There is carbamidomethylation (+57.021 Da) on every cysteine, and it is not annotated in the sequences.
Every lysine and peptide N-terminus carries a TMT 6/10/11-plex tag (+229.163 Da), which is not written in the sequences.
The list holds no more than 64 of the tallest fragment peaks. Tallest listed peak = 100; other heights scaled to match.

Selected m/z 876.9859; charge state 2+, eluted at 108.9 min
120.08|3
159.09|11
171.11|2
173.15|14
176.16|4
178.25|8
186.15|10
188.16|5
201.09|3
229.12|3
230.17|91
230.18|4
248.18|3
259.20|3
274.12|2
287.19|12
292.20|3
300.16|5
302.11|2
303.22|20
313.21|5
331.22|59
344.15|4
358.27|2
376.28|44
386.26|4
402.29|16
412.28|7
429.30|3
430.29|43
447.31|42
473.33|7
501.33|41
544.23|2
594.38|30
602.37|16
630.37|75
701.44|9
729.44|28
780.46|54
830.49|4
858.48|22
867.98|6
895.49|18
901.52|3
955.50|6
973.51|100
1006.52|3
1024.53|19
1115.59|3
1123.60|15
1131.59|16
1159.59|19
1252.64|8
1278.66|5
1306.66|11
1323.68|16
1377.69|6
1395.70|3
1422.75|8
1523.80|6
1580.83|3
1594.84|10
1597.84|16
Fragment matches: 376.28 is y(1) +K, 447.31 is y(2) +A, 594.38 is y(3) +F, 780.46 is y(4) +W, 895.49 is y(5) +D, 1024.53 is y(6) +Q(+0.98), 1123.60 is y(7) +V, 1252.64 is y(8) +E, 1323.68 is y(9) +A, 1422.75 is y(10) +V, 331.22 is b(1) +T, 430.29 is b(2) +V, 501.33 is b(3) +A, 630.37 is b(4) +E, 729.44 is b(5) +V, 858.48 is b(6) +Q(+0.98), 973.51 is b(7) +D, 1159.59 is b(8) +W, 1306.66 is b(9) +F, 1377.69 is b(10) +A, 358.27 is y(1)-H2O, 429.30 is y(2)-H2O, 1006.52 is y(6)-H2O, 412.28 is b(2)-H2O, 955.50 is b(7)-H2O, 303.22 is a(1), 402.29 is a(2), 473.33 is a(3), 602.37 is a(4), 701.44 is a(5), 830.49 is a(6), 1131.59 is a(8), 1278.66 is a(9), 867.98 is precursor-H2O++, 171.11 is int(VA), 201.09 is int(AE), 229.12 is int(EV), 274.12 is int(DW-CO), 300.16 is int(VAE), 302.11 is int(DW), 344.15 is int(VQ(+0.98)D), 120.08 is imm. F, 159.09 is imm. W, 230.17 is tag ion
Peptide matches:
* TVAEVQ(+0.98)DWFAK (99%)
PTMs: deamidation on Q6
Theoretical neutral mass: 1751.9500 Da
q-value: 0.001
Observed mass: 1751.957 Da
Order not fixed by the main ion series: none

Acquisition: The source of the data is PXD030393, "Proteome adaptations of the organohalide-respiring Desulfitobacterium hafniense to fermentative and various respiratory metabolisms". The origin of the sample is Desulfitobacterium hafniense DCB-2. Conditions of this sample: strain: DCB-2; material: cells; extract: OFF-Gel peptide fraction; fraction: 01. Digestion: trypsin. Instrument: Orbitrap Fusion Lumos; fragmentation: HCD.